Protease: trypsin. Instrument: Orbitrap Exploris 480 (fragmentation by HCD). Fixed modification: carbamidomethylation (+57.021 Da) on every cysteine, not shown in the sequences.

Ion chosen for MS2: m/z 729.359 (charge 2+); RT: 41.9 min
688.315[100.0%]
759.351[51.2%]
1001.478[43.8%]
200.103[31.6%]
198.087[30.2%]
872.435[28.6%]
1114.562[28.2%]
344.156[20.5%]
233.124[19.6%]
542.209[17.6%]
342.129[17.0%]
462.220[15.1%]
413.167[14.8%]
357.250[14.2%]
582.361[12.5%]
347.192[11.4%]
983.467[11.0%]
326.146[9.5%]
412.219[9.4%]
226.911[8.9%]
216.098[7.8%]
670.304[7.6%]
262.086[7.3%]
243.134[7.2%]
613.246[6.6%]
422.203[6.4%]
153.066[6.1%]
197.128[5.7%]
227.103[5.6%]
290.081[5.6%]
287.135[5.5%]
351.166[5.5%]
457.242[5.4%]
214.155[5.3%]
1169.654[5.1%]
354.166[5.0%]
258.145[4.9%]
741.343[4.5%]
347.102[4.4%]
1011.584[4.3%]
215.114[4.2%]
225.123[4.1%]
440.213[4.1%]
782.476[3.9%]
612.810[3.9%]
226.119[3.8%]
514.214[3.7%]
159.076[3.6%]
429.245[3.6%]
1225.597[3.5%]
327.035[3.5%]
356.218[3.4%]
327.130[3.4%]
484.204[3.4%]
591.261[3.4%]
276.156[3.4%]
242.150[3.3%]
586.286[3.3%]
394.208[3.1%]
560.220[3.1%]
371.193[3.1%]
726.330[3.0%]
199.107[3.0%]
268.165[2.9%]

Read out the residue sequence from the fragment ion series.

A precursor at m/z 729.359 with charge 2+ means a neutral mass of 1456.703 Da.

Here is the y series, read from the C-terminus and starting from water plus a proton (19.018):
y2 276.156: +257.138 = a gap that may be E + K, or R + T (this step gives no order)
y3 347.192: +71.036 = A
y4 462.220: +115.028 = D
y5 591.261: +129.041 = E
y6 688.315: +97.054 = P
y7 759.351: +71.036 = A
y8 872.435: +113.084 = L/I
y9 1001.478: +129.043 = E
y10 1114.562: +113.084 = L/I
Last y -> MH+ (whole peptide): 343.15 = a gap that this step does not resolve

Take a proton (1.007) as the start and read the b series from the N-terminus:
b 216.098: +215.091 = a gap that may be N + T, or Q + S (this step gives no order)
b 344.156: +128.058 = Q
b 457.242: +113.086 = L/I
b 586.286: +129.044 = E

Reading, N- to C-terminus: {215.091}QLELAPEDA{257.138} (unresolved stretches are given as masses). Any L could be I.

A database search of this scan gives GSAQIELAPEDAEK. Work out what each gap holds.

The gap of 215.091 is GSA, calculated 215.091.
The gap of 257.138 is EK, calculated 257.138.
Total: 1456.705 Da calculated, 1456.703 Da from the precursor.

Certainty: very high
Labelled peaks: 688.32 [y6] | 759.35 [y7] | 1001.48 [y9] | 200.10 [internal-AQ] | 198.09 [b3-H2O] | 872.44 [y8] | 1114.56 [y10] | 344.16 [b4] | 542.21 [internal-PEDAE] | 342.13 [internal-PED] | 462.22 [y4] | 413.17 [internal-APED] | 347.19 [y3] | 983.47 [y9-H2O] | 326.15 [b4-H2O] | 216.10 [b3] | 670.30 [y6-H2O] | 243.13 [internal-IE] | 227.10 [internal-PE] | 287.14 [internal-SAQ] | 457.24 [b5] | 214.16 [internal-QI-CO] | 258.15 [y2-H2O] | 741.34 [y7-H2O] | 225.12 [internal-IE-H2O] | 440.21 [b5-NH3] | 612.81 [y11-H2O++] | 159.08 [internal-SA] | 429.25 [a5] | 1225.60 [y11-NH3] | 356.22 [internal-IEL] | 327.13 [b4-NH3] | 591.26 [y5] | 276.16 [y2] | 242.15 [internal-QI] | 586.29 [b6] | 371.19 [internal-QIE] | 199.11 [internal-PE-CO]